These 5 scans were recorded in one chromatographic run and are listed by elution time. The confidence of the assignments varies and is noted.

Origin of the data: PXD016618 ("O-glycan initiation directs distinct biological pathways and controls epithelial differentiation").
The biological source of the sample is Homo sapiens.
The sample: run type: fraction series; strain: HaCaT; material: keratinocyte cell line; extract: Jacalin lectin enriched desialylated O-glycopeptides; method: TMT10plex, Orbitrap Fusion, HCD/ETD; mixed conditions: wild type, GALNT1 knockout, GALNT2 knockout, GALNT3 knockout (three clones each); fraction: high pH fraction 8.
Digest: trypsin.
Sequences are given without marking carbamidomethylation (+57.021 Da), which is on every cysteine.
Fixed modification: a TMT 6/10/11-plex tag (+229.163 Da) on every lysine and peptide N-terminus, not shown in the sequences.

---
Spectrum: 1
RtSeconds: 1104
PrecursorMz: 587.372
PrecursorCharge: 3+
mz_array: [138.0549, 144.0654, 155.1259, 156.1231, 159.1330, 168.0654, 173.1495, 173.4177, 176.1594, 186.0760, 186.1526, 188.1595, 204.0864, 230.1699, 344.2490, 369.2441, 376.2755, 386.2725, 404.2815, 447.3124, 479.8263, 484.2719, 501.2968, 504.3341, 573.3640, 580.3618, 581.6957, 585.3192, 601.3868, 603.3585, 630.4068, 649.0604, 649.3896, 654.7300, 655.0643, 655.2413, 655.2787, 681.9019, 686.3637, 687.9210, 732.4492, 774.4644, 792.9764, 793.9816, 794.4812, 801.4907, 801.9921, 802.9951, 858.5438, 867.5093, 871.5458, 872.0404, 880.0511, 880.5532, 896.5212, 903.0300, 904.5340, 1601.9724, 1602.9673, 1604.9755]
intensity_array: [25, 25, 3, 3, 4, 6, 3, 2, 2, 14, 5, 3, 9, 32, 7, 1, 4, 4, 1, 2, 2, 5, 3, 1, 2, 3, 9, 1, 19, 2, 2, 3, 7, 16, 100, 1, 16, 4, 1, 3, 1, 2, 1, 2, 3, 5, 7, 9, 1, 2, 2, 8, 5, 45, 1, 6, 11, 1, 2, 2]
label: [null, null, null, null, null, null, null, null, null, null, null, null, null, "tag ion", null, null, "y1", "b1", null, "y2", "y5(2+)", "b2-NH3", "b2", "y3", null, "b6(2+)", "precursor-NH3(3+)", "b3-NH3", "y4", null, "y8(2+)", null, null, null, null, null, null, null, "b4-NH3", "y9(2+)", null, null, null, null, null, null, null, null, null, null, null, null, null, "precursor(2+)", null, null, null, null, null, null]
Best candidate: RDTTVKPGAK, 90%
PTMs: only the fixed ones; Theoretical neutral mass: 1759.0925 Da; Protein's organism: Homo sapiens; Precursor neutral mass: 1759.094 Da

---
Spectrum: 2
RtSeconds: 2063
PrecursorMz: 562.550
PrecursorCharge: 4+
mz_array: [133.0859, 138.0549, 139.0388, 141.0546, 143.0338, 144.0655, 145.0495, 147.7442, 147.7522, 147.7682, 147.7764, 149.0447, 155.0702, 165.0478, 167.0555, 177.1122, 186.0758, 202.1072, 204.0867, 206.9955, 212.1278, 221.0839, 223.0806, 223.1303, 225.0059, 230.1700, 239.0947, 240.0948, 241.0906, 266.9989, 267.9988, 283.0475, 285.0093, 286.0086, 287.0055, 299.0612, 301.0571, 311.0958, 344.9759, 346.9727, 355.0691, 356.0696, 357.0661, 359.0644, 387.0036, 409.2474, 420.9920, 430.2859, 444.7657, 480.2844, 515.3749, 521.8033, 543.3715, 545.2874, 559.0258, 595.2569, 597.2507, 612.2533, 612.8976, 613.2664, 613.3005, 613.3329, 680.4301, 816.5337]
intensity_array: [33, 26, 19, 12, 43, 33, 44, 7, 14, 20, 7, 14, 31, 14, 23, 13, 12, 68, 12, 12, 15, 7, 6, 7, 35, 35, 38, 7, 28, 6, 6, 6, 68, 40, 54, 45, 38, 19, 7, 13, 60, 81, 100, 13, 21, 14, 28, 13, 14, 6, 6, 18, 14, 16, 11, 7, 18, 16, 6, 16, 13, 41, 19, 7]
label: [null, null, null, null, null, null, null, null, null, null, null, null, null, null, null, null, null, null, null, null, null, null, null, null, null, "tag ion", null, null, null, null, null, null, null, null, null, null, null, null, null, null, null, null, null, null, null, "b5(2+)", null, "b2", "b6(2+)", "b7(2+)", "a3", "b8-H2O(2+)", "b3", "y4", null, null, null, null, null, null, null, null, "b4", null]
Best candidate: LSLHHAATAAPPM(ox)GTPLCR via the M+1 peak, 65%
Precursor neutral mass: 2246.171 Da (M+1 peak)

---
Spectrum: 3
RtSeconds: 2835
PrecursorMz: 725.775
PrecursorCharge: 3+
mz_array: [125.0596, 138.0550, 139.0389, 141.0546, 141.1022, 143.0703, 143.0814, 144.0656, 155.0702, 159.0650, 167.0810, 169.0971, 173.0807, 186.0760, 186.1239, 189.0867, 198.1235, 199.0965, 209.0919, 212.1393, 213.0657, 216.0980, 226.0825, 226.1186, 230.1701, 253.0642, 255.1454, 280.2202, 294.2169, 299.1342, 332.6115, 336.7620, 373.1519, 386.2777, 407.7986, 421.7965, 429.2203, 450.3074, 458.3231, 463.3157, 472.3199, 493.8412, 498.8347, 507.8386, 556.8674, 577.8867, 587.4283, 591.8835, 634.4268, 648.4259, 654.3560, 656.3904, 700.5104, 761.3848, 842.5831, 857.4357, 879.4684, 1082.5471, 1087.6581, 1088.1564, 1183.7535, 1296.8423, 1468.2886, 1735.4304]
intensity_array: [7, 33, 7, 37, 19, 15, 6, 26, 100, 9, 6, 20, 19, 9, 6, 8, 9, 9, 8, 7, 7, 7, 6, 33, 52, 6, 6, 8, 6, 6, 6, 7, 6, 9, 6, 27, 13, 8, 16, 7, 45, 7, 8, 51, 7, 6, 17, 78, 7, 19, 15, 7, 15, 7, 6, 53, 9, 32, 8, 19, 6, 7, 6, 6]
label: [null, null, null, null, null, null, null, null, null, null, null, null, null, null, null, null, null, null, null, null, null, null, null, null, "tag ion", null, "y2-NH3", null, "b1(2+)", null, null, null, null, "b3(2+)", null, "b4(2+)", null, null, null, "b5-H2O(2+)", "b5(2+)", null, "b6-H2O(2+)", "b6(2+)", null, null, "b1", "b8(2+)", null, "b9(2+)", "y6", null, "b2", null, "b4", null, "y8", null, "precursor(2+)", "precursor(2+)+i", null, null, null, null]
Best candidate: KLAATAPALPQPPSTPR via the M+1 peak, 99%
PTMs: only the fixed ones; Theoretical neutral mass: 2173.2989 Da; Protein's organism: Homo sapiens; Precursor neutral mass: 2174.303 Da (M+1 peak)

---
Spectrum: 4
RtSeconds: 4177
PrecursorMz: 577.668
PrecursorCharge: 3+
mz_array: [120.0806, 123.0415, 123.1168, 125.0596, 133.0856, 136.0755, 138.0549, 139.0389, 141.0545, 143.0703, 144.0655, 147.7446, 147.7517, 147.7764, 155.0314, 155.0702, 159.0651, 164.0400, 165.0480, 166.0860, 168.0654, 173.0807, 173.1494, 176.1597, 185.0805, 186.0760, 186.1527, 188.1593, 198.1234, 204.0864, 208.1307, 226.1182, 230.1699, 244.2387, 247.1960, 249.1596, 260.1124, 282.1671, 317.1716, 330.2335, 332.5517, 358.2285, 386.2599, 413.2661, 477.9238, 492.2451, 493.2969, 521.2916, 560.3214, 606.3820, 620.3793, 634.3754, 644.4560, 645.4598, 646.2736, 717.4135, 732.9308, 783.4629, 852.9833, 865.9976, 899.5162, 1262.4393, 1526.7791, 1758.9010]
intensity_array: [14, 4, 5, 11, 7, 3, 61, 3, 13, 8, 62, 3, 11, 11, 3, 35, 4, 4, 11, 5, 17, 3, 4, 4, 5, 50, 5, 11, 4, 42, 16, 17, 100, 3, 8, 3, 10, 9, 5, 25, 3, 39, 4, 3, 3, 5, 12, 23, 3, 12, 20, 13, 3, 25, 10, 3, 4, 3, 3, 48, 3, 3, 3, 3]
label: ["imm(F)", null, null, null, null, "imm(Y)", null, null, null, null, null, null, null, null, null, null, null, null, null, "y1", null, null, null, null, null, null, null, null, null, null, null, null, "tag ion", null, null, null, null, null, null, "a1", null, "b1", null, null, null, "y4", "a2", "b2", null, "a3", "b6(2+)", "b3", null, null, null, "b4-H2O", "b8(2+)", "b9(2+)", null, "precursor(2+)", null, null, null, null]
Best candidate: QYLTFKPQTF, 99%
PTMs: only the fixed ones; Theoretical neutral mass: 1729.9809 Da; Protein's organism: Homo sapiens; Precursor neutral mass: 1729.982 Da

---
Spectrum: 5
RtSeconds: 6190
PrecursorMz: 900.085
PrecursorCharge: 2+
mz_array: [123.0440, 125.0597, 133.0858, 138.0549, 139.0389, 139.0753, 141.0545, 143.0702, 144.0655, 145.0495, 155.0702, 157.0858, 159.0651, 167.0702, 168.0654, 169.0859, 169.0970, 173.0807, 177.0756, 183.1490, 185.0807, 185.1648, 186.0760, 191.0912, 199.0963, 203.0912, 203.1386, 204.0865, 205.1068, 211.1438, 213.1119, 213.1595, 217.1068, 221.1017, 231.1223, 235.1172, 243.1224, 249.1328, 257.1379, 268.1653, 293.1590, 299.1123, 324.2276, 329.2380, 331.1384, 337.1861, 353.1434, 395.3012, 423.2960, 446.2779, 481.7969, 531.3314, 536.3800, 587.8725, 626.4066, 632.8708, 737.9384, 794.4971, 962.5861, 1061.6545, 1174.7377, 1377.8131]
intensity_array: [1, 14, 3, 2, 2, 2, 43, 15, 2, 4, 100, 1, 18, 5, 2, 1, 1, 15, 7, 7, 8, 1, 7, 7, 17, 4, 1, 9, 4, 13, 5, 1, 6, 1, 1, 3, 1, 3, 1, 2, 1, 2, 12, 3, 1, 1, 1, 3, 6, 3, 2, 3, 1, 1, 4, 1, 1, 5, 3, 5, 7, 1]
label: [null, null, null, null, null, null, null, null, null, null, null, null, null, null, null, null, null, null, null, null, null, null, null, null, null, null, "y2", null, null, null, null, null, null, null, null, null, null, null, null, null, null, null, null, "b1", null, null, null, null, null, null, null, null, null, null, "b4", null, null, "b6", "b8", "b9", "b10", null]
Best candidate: VPVTPAPAVIPILVIA, 90%
PTMs: only the fixed ones; Theoretical neutral mass: 1798.1535 Da; Protein's organism: Homo sapiens; Precursor neutral mass: 1798.155 Da